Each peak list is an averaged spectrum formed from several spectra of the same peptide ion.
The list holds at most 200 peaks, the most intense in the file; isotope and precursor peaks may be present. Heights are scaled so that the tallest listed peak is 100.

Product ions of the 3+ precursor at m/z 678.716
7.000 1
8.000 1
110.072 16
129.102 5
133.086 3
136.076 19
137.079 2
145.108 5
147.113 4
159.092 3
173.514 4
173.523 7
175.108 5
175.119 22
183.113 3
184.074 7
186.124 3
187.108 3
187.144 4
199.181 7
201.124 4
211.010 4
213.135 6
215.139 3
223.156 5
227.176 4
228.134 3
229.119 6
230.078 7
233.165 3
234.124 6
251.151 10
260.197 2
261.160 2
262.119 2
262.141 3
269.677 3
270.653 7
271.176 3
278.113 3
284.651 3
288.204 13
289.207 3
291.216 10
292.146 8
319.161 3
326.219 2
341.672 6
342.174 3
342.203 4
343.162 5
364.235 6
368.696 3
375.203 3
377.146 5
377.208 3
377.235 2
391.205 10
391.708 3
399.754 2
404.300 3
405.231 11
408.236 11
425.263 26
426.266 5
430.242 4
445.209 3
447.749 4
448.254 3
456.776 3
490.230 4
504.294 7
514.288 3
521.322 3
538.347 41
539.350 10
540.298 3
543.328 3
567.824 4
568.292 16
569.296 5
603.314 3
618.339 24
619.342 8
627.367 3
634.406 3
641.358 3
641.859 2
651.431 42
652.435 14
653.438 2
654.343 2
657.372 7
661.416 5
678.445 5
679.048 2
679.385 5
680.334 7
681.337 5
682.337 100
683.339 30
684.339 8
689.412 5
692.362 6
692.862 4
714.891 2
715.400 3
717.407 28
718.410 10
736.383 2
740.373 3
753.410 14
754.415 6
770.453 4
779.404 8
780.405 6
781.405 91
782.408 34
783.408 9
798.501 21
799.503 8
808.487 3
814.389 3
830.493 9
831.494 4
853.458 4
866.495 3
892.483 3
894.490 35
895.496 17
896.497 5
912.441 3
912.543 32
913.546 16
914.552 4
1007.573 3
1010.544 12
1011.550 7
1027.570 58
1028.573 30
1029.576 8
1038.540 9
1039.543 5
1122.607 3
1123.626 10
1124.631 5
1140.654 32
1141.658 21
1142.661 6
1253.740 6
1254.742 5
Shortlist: {"(itraq4)-M(ox)LYNVLIDNFLLHIR": "very high"}
Modified residues: an iTRAQ 4-plex tag on the N-terminus and oxidation on M1 | Elemental formula: C92[13C]3H152N23[15N]O23S | Monoisotopic mass: 2033.1254 Da | Intensity explained: 81%
Assigned peaks: 110.072 immonium H; 136.076 immonium Y; 137.079 immonium Y 13C; 145.108 whole tag; 175.119 y1; 199.181 int(LI-CO); 201.124 int(ID-CO); 213.135 y3 2+; 223.156 int(LH-CO); 227.176 int(LI); 229.119 int(ID); 230.078 int(DN); 233.165 int(FL-CO); 234.124 int(NF-CO); 251.151 int(LH); 261.160 int(FL); 262.119 int(NF); 269.677 y4 2+; 271.176 y2-NH3; 278.113 int(YN); 288.204 y2; 289.207 y2 13C; 292.146 b1; 326.219 y5 2+; 342.203 int(LID); 343.162 int(IDN); 364.235 int(LLH); 375.203 int(NFL); 377.146 int(DNF); 377.235 a2; 399.754 y6 2+; 405.231 b2; 408.236 y3-NH3; 425.263 y3; 426.266 y3 13C; 456.776 y7 2+; 490.230 int(IDNF); 504.294 b3-CH4SO; 514.288 y8 2+; 521.322 y4-NH3; 538.347 y4; 539.350 y4 13C; 540.298 a3; 568.292 b3; 569.296 b3 13C; 618.339 b4-CH4SO; 619.342 b4-CH4SO 13C; 627.367 y10 2+; 634.406 y5-NH3; 651.431 y5; 652.435 y5 13C; 653.438 y5 13C2; 654.343 a4; 682.337 b4; 683.339 b4 13C; 684.339 b4 13C2; 717.407 b5-CH4SO; 718.410 b5-CH4SO 13C; 753.410 a5; 754.415 a5 13C; 781.405 b5; 782.408 b5 13C; 783.408 b5 13C2; 798.501 y6; 799.503 y6 13C; 830.493 b6-CH4SO; 831.494 b6-CH4SO 13C; 866.495 a6; 894.490 b6; 895.496 b6 13C; 896.497 b6 13C2; 912.543 y7; 913.546 y7 13C; 914.552 y7 13C2; 1007.573 b7; 1010.544 y8-NH3; 1011.550 y8-NH3 13C; 1027.570 y8; 1028.573 y8 13C; 1029.576 y8 13C2; 1122.607 b8; 1123.626 y9-NH3; 1124.631 y9-NH3 13C; 1140.654 y9; 1141.658 y9 13C; 1142.661 y9 13C2; 1253.740 y10; 1254.742 y10 13C

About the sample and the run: Sample species: Plasmodium falciparum. Fragmentation method: HCD.